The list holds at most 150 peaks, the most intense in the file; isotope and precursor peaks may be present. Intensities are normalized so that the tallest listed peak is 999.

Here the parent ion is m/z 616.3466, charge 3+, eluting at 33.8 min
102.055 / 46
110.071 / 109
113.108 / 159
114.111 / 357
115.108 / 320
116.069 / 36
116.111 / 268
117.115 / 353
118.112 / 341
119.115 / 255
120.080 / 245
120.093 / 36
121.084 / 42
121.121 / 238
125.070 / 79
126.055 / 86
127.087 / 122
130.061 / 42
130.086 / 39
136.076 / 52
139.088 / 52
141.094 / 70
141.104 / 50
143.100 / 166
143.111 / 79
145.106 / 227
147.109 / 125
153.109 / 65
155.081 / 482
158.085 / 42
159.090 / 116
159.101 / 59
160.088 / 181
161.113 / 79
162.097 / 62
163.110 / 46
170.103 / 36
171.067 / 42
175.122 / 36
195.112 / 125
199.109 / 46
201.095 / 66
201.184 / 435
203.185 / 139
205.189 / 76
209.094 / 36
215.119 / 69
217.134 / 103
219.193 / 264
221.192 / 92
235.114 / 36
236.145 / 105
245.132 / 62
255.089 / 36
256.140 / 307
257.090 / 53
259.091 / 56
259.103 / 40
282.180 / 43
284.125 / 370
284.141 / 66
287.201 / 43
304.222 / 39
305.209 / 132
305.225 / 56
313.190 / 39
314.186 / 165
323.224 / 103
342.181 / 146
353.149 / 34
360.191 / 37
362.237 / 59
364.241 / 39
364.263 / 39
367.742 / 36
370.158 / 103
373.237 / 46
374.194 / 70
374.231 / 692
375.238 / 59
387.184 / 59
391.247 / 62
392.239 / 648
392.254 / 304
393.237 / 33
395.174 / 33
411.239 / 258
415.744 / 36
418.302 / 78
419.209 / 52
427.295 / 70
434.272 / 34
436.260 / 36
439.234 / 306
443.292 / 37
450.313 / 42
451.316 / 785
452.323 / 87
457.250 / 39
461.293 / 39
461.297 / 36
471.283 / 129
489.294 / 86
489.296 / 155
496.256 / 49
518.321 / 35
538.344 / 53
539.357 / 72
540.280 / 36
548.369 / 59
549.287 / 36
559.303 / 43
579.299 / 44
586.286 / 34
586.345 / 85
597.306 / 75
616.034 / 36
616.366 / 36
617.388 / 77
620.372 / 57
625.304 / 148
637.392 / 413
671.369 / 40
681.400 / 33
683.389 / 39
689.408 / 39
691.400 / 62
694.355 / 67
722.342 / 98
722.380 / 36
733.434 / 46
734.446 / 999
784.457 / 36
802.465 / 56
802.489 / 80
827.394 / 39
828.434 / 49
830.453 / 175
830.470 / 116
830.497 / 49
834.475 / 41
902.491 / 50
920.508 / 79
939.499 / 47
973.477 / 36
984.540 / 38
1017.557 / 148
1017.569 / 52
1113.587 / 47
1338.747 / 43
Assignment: [iTRAQ8plex]-SPPPFPGEPWK[iTRAQ8plex]
Match confidence: high
Modifications: an iTRAQ 8-plex tag on the N-terminus and an iTRAQ 8-plex tag on K11; Theoretical neutral mass: 1846.0239 Da; Mass error: -3.2 ppm; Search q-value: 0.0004; Protein: Heat shock protein beta-8 (Hspb8, Q9JK92); Protein positions: 87-97; Measured neutral mass: 1846.018 Da
Explained peaks: 734.446 y3, 451.316 y1, 392.239 b1, 637.392 y2, 284.125 internal PGE, 114.111 reporter ion, 117.115 reporter ion, 118.112 reporter ion, 115.108 reporter ion, 439.234 internal PPPF, 116.111 reporter ion, 119.115 reporter ion, 121.121 reporter ion, 113.108 reporter ion, 489.296 b2, 342.181 internal PPF, 305.209 intact tag, 471.283 b2-H2O, 159.090 imm W, 830.470 b5, 452.323 y1 M+1, 586.345 b3, 920.508 y5, 620.372 y2-NH3, 1017.569 y6, 902.491 y5-H2O, 496.256 internal PPFPG, 1113.587 b8, 102.055 imm E, 671.369 y9-NH3++, 364.241 a1, 683.389 b4, 984.540 b7, 461.297 a2

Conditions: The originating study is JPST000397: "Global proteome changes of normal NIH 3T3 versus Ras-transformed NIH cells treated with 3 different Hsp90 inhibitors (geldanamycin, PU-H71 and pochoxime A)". The sample under study is from Mus musculus. Experimental condition: material: cultured fibroblast cells; time: 24 h treatment; medium: DMEM with 10% fetal bovine serum; mixed in run: normal NIH-3T3 and Ras-transformed NIH-3T3 cells treated with vehicle (DMSO), geldanamycin, PU-H71 or pochoxime A. The enzyme used for digestion was trypsin. Source instrument: TripleTOF 5600.